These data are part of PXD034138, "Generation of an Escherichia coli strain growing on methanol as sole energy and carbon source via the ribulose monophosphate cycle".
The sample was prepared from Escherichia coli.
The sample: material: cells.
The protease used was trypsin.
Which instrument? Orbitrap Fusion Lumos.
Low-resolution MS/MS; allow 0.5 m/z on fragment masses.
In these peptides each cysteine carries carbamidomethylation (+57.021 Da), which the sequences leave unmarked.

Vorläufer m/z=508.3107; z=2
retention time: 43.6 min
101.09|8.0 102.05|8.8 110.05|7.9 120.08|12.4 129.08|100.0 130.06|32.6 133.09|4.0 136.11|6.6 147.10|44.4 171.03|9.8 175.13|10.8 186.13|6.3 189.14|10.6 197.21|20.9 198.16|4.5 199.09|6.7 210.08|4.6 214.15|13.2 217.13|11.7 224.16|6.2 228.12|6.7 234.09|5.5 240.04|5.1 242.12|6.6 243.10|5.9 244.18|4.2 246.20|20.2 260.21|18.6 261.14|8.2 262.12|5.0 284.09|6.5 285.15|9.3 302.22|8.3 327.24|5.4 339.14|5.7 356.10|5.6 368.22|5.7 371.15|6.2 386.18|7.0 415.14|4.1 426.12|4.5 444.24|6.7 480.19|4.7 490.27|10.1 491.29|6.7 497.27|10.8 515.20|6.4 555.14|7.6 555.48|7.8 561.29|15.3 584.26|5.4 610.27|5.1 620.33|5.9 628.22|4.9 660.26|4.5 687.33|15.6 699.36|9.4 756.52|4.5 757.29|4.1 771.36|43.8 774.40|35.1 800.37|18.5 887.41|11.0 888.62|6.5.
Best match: KINVATELK
Probability correct: 99%
Calculated monoisotopic mass: 1014.6073 Da
Error: -0.5 ppm
Matched intensity: 39%
Backbone bonds with an ion: 6 of 8
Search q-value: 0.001
Protein's organism: Escherichia coli
Precursor neutral mass: 1014.607 Da
Order not fixed by the main ion series: N3-V4, T6-E7
Marked peaks: 101.09 = a1, 129.08 = y1-H2O, 147.10 = y1, 214.15 = a2, 224.16 = b2-H2O, 260.21 = y2, 339.14 = b3-NH3, 371.15 = y3-H2O, 444.24 = y8 2+, 490.27 = y4, 561.29 = y5, 610.27 = b6-NH3, 774.40 = y7, 887.41 = y8